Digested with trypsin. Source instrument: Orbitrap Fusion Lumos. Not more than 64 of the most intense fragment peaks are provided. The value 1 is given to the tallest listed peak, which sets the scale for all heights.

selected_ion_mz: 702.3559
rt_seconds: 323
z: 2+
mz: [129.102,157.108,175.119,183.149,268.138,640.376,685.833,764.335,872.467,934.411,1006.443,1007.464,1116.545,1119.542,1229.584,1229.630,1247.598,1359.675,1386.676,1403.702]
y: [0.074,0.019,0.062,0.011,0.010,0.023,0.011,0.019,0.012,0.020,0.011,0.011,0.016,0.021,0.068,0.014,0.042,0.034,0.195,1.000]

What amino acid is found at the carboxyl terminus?
Arginine, i.e. R.

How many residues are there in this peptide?
11 amino acid residues.

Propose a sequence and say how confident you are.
{"RQILETMQNDR": 0.99}

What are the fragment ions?
y1 175.119; y6 764.335; y9 1119.542; y10 1247.598; b5 640.376; b7 872.467; b10 1229.584; y1-H2O 157.108; b2-NH3 268.138; precursor 1403.702